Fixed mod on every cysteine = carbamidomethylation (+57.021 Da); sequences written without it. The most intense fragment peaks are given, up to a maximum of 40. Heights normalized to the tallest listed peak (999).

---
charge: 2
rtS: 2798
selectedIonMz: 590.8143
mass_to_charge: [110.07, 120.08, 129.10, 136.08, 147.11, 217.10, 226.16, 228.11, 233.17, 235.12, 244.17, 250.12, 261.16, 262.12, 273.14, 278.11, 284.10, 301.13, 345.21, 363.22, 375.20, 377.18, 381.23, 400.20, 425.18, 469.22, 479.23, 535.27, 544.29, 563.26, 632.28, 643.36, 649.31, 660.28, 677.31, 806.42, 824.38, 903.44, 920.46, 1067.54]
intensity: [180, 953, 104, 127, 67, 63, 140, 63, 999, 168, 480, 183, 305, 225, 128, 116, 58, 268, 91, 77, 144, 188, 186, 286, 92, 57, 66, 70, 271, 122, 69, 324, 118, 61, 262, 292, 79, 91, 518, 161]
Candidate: IFNYVYHPK, confident
Calculated mass: 1179.6077 Da; Precursor error: +5.4 ppm; Source protein: Polycomb protein SUZ12 (SUZ12, Q15022); Location: 475-483; Neutral mass: 1179.614 Da
Peak identities:
mz,ion
110.07,immonium H
120.08,immonium F
129.10,y1-H2O
136.08,immonium Y
147.11,y1
226.16,y2-H2O
233.17,a2
235.12,internal HP
244.17,y2
250.12,internal NY-CO
261.16,b2
262.12,internal FN
273.14,internal YH-CO
278.11,internal NY
301.13,internal YH
363.22,y3-H2O
375.20,b3
377.18,internal NYV
381.23,y3
400.20,internal VYH
425.18,internal FNY
544.29,y4
563.26,internal YVYH
643.36,y5
806.42,y6
903.44,y7-NH3
920.46,y7
1067.54,y8

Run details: The sample was taken from Homo sapiens. Peptides were fragmented with HCD.